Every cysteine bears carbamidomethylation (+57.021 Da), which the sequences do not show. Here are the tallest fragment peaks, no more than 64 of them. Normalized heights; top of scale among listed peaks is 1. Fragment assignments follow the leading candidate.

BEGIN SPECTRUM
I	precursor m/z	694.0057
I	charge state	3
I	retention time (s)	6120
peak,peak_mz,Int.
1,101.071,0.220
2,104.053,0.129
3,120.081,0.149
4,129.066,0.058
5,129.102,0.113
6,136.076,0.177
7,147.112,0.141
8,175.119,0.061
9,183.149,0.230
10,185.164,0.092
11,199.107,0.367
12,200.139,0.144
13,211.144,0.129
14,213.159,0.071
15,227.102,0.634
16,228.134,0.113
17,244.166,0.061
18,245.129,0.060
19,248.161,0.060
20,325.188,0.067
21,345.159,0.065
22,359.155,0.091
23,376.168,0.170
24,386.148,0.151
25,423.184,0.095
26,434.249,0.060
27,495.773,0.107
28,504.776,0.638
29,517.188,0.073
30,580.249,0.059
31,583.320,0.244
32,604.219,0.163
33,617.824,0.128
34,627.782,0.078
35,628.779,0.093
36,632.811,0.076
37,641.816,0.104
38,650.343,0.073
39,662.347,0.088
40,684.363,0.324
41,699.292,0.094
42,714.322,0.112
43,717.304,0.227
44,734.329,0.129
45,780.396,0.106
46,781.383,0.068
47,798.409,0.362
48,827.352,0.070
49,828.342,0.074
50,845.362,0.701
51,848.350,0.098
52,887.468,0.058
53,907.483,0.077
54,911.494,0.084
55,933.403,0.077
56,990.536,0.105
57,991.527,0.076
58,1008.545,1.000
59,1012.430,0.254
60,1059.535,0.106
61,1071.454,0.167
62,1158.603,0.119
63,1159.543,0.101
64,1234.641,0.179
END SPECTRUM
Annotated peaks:
147.112	y1
248.161	y2
583.320	y5
684.363	y6
798.409	y7
911.494	y8
1008.545	y9
504.776	y9 2+
1234.641	y11
617.824	y11 2+
517.188	b4
604.219	b5
717.304	b6
845.362	b7
1071.454	b9
129.102	y1-H2O
780.396	y7-H2O
781.383	y7-NH3
990.536	y9-H2O
991.527	y9-NH3
495.773	y9-H2O 2+
699.292	b6-H2O
827.352	b7-H2O
828.342	b7-NH3
183.149	internal PI-CO
199.107	internal TP
200.139	internal IN-CO
211.144	internal PI
227.102	internal PE
228.134	internal IN
325.188	internal PIN
386.148	internal PCQ
714.322	internal PCQSLQ
101.071	imm(Q)
104.053	imm(M)
Best match: MPCQSLQPEPINTPTHTK as its M+1 isotope
Conf.: 90%
Other contenders: none found
Modified residues: only the fixed ones | Backbone bonds with an ion: 11 of 17 | Protein match: Proliferation marker protein Ki-67 (MKI67, P46013) | Residues: 1005-1022 | Measured neutral mass: 2078.995 Da (M+1 peak)

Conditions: The sample is from Homo sapiens. Sample details: material: cell line; strain: 59M. Digest: trypsin. How were the ions fragmented? By HCD.